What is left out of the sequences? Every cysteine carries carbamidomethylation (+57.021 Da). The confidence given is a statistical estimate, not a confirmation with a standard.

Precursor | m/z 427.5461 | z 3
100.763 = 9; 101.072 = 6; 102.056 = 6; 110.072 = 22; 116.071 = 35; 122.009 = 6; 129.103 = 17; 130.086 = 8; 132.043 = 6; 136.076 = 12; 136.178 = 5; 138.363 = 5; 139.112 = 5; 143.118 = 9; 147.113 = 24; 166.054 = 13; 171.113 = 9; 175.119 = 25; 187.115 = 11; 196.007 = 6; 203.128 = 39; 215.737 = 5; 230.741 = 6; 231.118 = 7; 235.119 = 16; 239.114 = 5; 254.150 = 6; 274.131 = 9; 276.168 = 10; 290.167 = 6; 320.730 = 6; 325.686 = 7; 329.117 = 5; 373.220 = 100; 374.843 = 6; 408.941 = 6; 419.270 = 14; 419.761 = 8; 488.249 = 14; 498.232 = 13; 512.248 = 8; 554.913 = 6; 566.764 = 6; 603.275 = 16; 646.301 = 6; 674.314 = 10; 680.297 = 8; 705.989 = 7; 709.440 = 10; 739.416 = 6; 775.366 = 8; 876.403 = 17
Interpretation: LGPHTTADDPTR - confident, 99%
Chemical formula: C53H85N17O20; Calculated mass: 1279.6157 Da; Precursor error: +0.6 ppm; Explained intensity: 45%; Bonds covered: 9 of 11; Species: Mycobacterium tuberculosis; Stretches of unproven order: L1-G2, P3-H4
What each peak is:
m/z 175.119: y1
m/z 276.168: y2
m/z 373.220: y3
m/z 187.115: y3 2+
m/z 488.249: y4
m/z 603.275: y5
m/z 674.314: y6
m/z 775.366: y7
m/z 876.403: y8
m/z 171.113: b2
m/z 498.232: y9-H2O 2+
m/z 143.118: a2
m/z 235.119: internal-PH
m/z 239.114: internal-HT
m/z 110.072: imm H

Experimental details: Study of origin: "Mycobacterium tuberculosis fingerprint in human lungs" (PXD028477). The study covers Homo sapiens and Mycobacterium tuberculosis H37Rv. Experimental condition: material: exhaled breath condensate; extract: total protein, trypsin digest. The digesting enzyme was trypsin. MS used: Q Exactive HF-X.